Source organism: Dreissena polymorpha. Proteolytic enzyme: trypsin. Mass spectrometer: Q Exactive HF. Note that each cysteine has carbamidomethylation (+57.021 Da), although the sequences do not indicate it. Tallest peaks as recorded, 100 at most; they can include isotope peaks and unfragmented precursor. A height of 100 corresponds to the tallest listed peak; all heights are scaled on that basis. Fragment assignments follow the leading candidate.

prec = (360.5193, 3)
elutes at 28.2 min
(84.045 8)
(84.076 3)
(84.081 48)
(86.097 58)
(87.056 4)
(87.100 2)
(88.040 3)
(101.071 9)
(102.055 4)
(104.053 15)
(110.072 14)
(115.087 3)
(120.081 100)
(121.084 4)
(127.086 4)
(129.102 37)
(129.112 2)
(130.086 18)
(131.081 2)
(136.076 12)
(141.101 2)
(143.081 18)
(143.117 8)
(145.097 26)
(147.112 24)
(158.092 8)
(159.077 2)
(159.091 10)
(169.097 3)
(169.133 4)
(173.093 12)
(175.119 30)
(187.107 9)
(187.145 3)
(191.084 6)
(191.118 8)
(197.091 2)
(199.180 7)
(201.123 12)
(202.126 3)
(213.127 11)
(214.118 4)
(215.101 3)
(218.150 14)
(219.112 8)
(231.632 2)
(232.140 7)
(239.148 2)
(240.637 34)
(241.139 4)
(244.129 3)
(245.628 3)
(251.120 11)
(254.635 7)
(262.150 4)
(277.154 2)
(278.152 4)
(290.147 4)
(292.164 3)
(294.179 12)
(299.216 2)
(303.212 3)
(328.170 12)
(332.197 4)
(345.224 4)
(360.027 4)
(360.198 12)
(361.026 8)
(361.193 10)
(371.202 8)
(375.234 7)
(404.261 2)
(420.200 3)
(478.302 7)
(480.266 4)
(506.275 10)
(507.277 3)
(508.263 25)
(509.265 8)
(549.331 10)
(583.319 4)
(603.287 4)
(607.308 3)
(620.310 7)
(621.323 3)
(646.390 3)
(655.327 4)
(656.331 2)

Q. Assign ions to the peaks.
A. 147.112 (y1+), 294.179 (y2+), 371.202 (b3+), 508.263 (b4+), 254.635 (b4++), 655.327 (b5+), 328.170 (b5++), 129.102 (y1-H2O+), 130.086 (y1-NH3+), 277.154 (y2-NH3+), 239.148 (b2-NH3+), 120.081 (b2-NH3++), 245.628 (b4-H2O++), 480.266 (a4+), 84.081 (imm. K-NH3), 88.040 (imm. D), 104.053 (imm. M), 110.072 (imm. H), 129.112 (imm. R), 509.265 (b4+ 13C), 656.331 (b5+ 13C)

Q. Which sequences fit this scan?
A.
* VRDHFMFK 95%

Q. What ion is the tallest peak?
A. m/z 120.081 represents b2-NH3++, namely the first 2 residues (VR), charge 2+ after loss of ammonia.

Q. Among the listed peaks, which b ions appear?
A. b3, b4 and b5.

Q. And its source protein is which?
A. Major vault protein (DPMN_006608, A0A9D4MVN2), residues 612 to 619 (other genes whose proteins hold it: 1).